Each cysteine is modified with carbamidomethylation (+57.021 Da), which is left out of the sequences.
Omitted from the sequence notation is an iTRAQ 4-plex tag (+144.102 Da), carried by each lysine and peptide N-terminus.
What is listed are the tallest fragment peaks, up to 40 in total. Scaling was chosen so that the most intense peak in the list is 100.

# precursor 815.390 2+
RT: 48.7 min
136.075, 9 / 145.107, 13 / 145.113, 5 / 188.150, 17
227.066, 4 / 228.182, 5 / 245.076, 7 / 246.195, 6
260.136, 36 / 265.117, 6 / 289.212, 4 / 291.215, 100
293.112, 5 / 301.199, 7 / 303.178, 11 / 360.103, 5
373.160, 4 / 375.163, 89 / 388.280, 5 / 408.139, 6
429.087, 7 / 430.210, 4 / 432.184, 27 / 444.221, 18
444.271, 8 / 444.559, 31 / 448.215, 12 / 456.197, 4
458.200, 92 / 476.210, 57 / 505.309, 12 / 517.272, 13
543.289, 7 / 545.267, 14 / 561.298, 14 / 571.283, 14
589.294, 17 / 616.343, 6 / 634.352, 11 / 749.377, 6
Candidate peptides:
1) DDTIYEDEDVK, 99%
Chemical formula: C64[13C]6H108N14[15N]2O28 | Matched intensity: 73% | From protein: Cytochrome b-c1 complex subunit 7 (UQCRB, P14927) | Organism: Homo sapiens | Precursor neutral mass: 1628.765 Da
Fragment assignments: [(291.215, "y_1"), (458.200, "b_3-H2O"), (375.163, "b_2"), (476.210, "b_3"), (260.136, "b_1"), (589.294, "b_4"), (571.283, "b_4-H2O"), (561.298, "a_4"), (145.107, "intact tag"), (448.215, "a_3"), (505.309, "y_3"), (634.352, "y_4"), (136.075, "imm. Y"), (245.076, "internal ED"), (265.117, "internal YE-CO"), (749.377, "y_5"), (616.343, "y_4-H2O"), (408.139, "internal YED"), (293.112, "internal YE"), (360.103, "internal DED"), (227.066, "internal ED-H2O")]

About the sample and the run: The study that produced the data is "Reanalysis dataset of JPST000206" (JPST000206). Sampled organism(s): Homo sapiens. The sample: strain: HCT116; material: cells; extract: IMAC phosphopeptide enrichment; itraq mix: metastatic clone (116, 117) and non-metastatic parent clone (114, 115). Digestion protease: trypsin. Source instrument: LTQ Orbitrap Velos.